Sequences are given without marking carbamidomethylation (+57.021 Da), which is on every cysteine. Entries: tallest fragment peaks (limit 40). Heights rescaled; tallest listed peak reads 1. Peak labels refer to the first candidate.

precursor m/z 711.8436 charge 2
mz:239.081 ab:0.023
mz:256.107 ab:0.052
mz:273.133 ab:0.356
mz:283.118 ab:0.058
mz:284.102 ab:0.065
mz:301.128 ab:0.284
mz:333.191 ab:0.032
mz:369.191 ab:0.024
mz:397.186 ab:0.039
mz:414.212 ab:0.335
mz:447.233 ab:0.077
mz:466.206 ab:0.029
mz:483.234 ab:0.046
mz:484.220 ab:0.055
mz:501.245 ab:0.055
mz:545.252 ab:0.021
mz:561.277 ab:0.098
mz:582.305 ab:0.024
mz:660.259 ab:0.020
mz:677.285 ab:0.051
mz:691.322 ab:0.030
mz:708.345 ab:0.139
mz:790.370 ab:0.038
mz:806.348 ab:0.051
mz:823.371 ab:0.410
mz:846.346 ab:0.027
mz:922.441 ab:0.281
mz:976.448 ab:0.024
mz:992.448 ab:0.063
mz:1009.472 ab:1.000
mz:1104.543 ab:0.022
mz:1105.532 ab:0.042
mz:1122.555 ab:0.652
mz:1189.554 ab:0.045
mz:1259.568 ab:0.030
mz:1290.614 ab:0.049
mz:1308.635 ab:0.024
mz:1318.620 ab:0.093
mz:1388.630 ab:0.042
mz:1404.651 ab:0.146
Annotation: 333.191 y2 | 447.233 y3 | 561.277 y4 | 708.345 y5 | 823.371 y6 | 922.441 y7 | 1009.472 y8 | 1122.555 y9 | 1308.635 y10 | 301.128 b2 | 414.212 b3 | 501.245 b4 | 976.448 b8 | 691.322 y5-NH3 | 806.348 y6-NH3 | 992.448 y8-NH3 | 1104.543 y9-H2O | 1105.532 y9-NH3 | 1290.614 y10-H2O | 283.118 b2-H2O | 284.102 b2-NH3 | 397.186 b3-NH3 | 483.234 b4-H2O | 484.220 b4-NH3 | 582.305 b5-H2O | 273.133 a2
Potential peptides:
#1 NWLSVDFNNWK (0.99)
Elemental formula: C67H91N17O18 | Calculated mass: 1421.6728 Da | Intensity explained: 87% | Bond coverage: 9 of 10 | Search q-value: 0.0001 | From protein: Prostaglandin E synthase 3 (Ptges3, Q9R0Q7) | Location: 97-107 | Species: Mus musculus | Measured neutral mass: 1421.673 Da | Order taken from the database: W10-K11

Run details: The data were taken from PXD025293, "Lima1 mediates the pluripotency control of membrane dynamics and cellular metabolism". The sample was obtained from Mus musculus. Cleaved with trypsin. Acquired on timsTOF Pro. Note that fragments of known charge are reported as if singly charged.